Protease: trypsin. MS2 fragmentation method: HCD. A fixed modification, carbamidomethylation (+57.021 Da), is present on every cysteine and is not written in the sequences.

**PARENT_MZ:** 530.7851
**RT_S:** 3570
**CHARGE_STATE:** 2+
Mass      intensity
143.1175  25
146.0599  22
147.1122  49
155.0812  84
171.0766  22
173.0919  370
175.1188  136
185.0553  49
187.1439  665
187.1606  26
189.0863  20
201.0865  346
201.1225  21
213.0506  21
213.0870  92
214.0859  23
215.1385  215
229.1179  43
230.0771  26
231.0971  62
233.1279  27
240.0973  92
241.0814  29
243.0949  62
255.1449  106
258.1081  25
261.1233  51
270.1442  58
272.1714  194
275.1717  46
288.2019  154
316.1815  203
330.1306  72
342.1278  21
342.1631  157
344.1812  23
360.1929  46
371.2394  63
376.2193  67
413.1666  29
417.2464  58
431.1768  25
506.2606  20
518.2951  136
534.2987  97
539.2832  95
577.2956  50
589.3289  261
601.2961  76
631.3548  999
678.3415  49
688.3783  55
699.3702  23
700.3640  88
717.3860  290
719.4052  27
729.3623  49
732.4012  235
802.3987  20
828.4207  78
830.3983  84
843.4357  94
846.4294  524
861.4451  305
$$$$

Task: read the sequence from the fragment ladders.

The 2+ precursor at m/z 530.7851 corresponds to a neutral mass of 1059.556 Da.

Reading from the C-terminal end, the y series starts at water plus a proton (19.018):
y1 175.1188: +156.1010 = R
y2 288.2019: +113.0831 = L/I
y3 417.2464: +129.0445 = E
y4 518.2951: +101.0487 = T
y5 589.3289: +71.0338 = A
y6 717.3860: +128.0571 = Q
y7 846.4294: +129.0434 = E
Last y -> MH+ (whole peptide): 214.13 = a mass that would fit L/I + T

b ladder from the N-terminus, baseline proton = 1.007:
b2 215.1385: +214.1312 = a mass that would fit L/I + T
b3 344.1812: +129.0427 = E

Reading, N- to C-terminus: (214.1312 Da)EQATELR (unresolved stretches are given as masses). L stands for leucine or isoleucine, which have the same mass.

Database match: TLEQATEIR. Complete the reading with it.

214.1312 Da is TL, whose residues add up to 214.132.
Peptide mass: 1059.556 Da (calculated).

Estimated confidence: near certain
Peak identities: 175.12 -> y1 | 187.14 -> a2 | 215.14 -> b2 | 288.20 -> y2 | 344.18 -> b3 | 417.25 -> y3 | 518.30 -> y4 | 589.33 -> y5 | 699.37 -> y6-H2O | 700.36 -> y6-NH3 | 717.39 -> y6 | 828.42 -> y7-H2O | 846.43 -> y7